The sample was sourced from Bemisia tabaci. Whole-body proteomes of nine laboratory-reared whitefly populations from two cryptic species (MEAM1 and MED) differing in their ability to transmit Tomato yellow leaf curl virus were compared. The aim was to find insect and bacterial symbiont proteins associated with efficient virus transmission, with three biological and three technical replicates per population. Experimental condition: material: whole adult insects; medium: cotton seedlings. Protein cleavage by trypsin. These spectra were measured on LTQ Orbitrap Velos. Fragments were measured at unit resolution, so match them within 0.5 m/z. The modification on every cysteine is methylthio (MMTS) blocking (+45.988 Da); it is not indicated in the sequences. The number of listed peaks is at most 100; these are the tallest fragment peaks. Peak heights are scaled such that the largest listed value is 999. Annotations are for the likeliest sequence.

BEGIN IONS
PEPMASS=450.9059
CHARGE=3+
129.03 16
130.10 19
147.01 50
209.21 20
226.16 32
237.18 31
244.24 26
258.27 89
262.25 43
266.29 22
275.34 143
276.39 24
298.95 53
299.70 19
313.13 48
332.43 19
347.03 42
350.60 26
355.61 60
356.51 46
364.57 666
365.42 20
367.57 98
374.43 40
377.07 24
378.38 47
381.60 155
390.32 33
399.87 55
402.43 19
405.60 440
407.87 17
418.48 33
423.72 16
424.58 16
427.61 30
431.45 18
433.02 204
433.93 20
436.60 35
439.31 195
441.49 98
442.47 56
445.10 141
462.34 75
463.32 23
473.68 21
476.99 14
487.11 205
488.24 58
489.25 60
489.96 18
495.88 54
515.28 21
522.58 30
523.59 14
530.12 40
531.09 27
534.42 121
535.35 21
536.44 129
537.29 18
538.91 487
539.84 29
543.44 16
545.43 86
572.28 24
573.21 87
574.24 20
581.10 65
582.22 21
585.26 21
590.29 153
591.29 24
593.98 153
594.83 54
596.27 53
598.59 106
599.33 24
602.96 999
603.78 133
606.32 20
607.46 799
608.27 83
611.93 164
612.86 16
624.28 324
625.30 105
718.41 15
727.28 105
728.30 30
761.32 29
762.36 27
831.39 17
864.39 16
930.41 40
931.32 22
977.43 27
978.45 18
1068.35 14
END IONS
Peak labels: 147.01 = y1 | 364.57 = y6(2+) | 381.60 = b6(2+) | 405.60 = y10(3+) | 433.02 = y7(2+) | 462.34 = y4 | 463.32 = y4+i | 489.25 = y8(2+) | 495.88 = b8(2+) | 536.44 = b9-H2O(2+) | 538.91 = y9(2+) | 545.43 = b9(2+) | 572.28 = y5-H2O | 573.21 = y5-NH3 | 574.24 = y5-NH3+i | 590.29 = y5 | 591.29 = y5+i | 593.98 = b10-H2O(2+) | 602.96 = b10(2+) | 606.32 = b5-H2O | 607.46 = y10(2+) | 624.28 = b5 | 625.30 = b5+i | 727.28 = y6 | 728.30 = y6+i | 761.32 = b6 | 864.39 = y7 | 977.43 = y8 | 978.45 = y8+i
Peptide: HHVLHHQTVDK
Est. probability: 0.99
Precursor mass error: +0.4 ppm
Intensity explained: 62%
Cleavages seen: 10 of 10
Measured neutral mass: 1349.696 Da
Order not fixed by the main ion series: none